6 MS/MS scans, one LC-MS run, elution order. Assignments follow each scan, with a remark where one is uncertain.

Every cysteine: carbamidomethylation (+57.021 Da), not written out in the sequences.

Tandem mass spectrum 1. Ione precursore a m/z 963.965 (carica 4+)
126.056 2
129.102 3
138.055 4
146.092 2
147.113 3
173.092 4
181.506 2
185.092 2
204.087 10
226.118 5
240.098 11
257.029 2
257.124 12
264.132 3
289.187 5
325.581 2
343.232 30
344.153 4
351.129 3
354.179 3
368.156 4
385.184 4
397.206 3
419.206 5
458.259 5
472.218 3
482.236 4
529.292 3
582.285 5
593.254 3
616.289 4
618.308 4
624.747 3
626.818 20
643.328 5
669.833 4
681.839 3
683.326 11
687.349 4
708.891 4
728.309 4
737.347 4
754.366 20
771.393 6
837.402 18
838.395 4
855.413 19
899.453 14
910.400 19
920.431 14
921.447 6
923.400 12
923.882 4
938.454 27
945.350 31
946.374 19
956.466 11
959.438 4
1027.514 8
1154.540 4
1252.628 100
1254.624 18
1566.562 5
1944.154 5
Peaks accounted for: y(1) +K = 147.113, y(3) +PV = 343.232, y(4) +D = 458.259, y(5) +A = 529.292, y(6) +N = 643.328, y(7) +Q = 771.393, y(8) +Q = 899.453, y(11) +PQQ = 1252.628, y(11)^2 = 626.818, b(2) +TA = 173.092, b(7) = 683.326, b(8) +A = 754.366, b(9) +T = 855.413, b(11) +AT = 1027.514, y(1)-H2O = 129.102, y(11)-NH3^2 = 618.308, y(12)-H2O^2 = 681.839, b(8)-NH3 = 737.347, b(9)-H2O = 837.402, b(9)-NH3 = 838.395, int(QP) = 226.118, int(QQ) = 257.124, int(SQQ) = 344.153, int(PPTT) = 397.206, int(QQQP) = 482.236, int(PPTTNA) = 582.285, int(PTTTSQ) = 616.289
Best hit: TAPPTTNATATTPTTTSQQQSQQQQPQQQQNADPVK as its M+2 isotope - speculative; alternatively TAPPTTNATATTPTTTSQQQ[Deamidated]SQQQQPQQQQNADPVK as its M+1 isotope - speculative; alternatively TAPPTTNATATTPTTTSQQQSQQ[Deamidated]QQPQQQQNADPVK as its M+1 isotope - speculative; alternatively TAPPTTNATATTPTTTSQQ[Deamidated]QSQQQQPQQQQNADPVK as its M+1 isotope - speculative
Either deamidation, or the instrument picked a heavier isotope.

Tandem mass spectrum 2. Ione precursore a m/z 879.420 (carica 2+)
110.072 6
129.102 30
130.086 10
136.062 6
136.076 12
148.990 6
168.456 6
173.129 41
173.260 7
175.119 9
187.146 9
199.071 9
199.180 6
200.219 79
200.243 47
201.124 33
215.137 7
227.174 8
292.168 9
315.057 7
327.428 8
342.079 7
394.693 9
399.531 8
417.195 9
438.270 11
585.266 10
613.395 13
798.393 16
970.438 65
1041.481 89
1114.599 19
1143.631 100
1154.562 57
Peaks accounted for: y(3) +YKK = 438.270, y(7) = 798.393, y(9) +GD = 970.438, y(10) +A = 1041.481, y(11) +I = 1154.562, b(2) +SL = 201.124, b(4) +ES = 417.195, y(1)-H2O = 129.102, y(1)-NH3 = 130.086, b(5)-H2O = 585.266, a(2) = 173.129, Imm-Y = 136.076
Best hit: SLESWIAGDTSGDYKK as its M+1 isotope - good
Mods: none | Elemental formula: C77H117N19O28 | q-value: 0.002

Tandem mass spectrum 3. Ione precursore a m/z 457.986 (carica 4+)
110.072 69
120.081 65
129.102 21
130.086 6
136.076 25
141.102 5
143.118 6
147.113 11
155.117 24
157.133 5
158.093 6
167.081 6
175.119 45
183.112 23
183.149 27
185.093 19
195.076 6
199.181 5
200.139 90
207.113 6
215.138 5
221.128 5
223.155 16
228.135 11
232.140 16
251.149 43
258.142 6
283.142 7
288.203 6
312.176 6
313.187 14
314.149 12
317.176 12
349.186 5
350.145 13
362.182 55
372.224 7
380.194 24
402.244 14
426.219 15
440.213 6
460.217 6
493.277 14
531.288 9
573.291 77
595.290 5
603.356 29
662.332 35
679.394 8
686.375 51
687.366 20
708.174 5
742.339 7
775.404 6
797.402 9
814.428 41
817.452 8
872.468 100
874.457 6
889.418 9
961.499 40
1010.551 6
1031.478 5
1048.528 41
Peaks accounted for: y(1) +R = 175.119, y(2) +L = 288.203, y(3) +N = 402.244, y(4) +E = 531.288, y(5) +M = 662.332, y(6) +I = 775.404, y(7) +P = 872.468, b(2) +HL = 251.149, b(3) +E = 380.194, b(4) +I = 493.277, y(1)-NH3 = 158.093, b(3)-H2O = 362.182, a(2) = 223.155, int(PDH) = 350.145, int(INPD) = 440.213, Imm-H = 110.072
Best hit: HLEINPDHPIMENLR as its M+1 isotope - firm
Mods: none | Elemental formula: C79H126N24O24S | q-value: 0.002

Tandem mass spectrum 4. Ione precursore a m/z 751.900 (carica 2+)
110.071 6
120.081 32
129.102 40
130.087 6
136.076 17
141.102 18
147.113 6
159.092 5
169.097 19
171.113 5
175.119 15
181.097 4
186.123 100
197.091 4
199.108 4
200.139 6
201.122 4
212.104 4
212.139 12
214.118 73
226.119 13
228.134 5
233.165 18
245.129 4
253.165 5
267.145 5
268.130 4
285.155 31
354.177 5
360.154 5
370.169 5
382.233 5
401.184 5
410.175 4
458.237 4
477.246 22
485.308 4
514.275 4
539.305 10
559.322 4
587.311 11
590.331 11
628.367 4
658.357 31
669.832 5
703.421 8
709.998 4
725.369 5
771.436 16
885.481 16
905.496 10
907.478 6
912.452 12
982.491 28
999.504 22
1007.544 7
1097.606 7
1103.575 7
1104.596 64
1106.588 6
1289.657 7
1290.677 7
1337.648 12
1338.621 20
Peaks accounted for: y(1) +K = 147.113, y(4) +CAV = 477.246, y(5) +L = 590.331, y(6) +L = 703.421, y(8) +AM = 905.496, y(10) +PT = 1103.575, b(2) +NV = 214.118, b(3) +A = 285.155, b(9) = 912.452, y(1)-H2O = 129.102, y(1)-NH3 = 130.087, b(2)-NH3 = 197.091, b(3)-H2O = 267.145, b(3)-NH3 = 268.130, b(10)-H2O = 1007.544, b(13)-H2O = 1337.648, a(2) = 186.123, int(PTAM) = 401.184
Best hit: NVANPTAMLLCAVK as its M+1 isotope - good
Mods: only the fixed ones | Elemental formula: C64H112N18O19S2 | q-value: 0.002

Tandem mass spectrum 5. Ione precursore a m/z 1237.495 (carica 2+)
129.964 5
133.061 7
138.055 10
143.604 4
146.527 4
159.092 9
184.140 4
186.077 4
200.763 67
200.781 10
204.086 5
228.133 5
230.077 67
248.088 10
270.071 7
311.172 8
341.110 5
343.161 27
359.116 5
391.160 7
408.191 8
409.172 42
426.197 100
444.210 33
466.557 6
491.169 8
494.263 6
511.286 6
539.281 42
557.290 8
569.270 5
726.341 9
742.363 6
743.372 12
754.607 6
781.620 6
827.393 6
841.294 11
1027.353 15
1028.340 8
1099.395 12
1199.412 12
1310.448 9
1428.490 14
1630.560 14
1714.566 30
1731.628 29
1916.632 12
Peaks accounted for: y(1) +N = 133.061, y(2) +D = 248.088, y(5) +EGG = 491.169, y(8) +E[Cation:Na]AQ = 841.294, y(10) +AD = 1027.353, y(12) +GD = 1199.412, y(14) +TQ = 1428.490, y(16) +SD = 1630.560, y(17) +T = 1731.628, b(2) +DN = 230.077, b(3) +L = 343.161, b(4) +T = 444.210, b(5) +L = 557.290, b(6) +W = 743.372, y(13)-NH3 = 1310.448, y(17)-NH3 = 1714.566, b(4)-H2O = 426.197, b(5)-H2O = 539.281, b(6)-NH3 = 726.341, b(7)-NH3 = 827.393, int(NL) = 228.133, Imm-W = 159.092
Best hit: DNLTLWTSDTQGDADEAQEGGDN with a sodium ion in place of a proton (+21.982 Da) (unlocalised) - good

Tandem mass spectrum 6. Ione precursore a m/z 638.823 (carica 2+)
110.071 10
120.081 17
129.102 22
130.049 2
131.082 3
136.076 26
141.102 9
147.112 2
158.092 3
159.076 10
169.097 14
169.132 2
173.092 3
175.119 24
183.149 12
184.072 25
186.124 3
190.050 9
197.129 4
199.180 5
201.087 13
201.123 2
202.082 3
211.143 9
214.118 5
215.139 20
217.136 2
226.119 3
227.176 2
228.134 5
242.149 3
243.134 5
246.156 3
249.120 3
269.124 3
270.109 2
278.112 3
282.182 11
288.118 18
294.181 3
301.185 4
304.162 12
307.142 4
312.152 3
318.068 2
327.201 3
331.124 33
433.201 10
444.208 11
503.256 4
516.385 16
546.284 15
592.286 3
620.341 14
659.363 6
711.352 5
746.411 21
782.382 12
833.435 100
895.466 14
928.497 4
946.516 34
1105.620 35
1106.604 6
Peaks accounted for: y(1) +R = 175.119, y(2) +E = 304.162, y(3) +E = 433.201, y(4) +L = 546.284, y(5) +I = 659.363, y(6) +S = 746.411, y(7) +S = 833.435, y(8) +I = 946.516, b(2) +[Carbamyl]-SA = 202.082, b(3) +E = 331.124, b(4) +I = 444.208, y(1)-NH3 = 158.092, y(8)-H2O = 928.497, b(2)-H2O = 184.072, int(AE-CO) = 173.092, int(IL-CO) = 199.180, int(AE) = 201.087, int(IS) = 201.123, int(EI-CO) = 215.139, int(IL) = 227.176, int(EI) = 243.134
Best hit: [Carbamyl]-SAEISSILEER - good
Mods: carbamylation on the N-terminus | Elemental formula: C52H89N15O22 | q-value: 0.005

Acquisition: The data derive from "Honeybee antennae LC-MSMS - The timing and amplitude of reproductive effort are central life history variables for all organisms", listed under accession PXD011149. This sample is of Apis mellifera origin. The study asks why honey bees selected for royal jelly production raise far more queens, focusing on sensory differences in nurse bees. Antennal proteomes of nurse bees from unselected Italian bees and royal jelly bees (3 colonies each) were compared by label-free quantification. Cleaved with trypsin. The mass spectrometer used for acquisition was Q Exactive.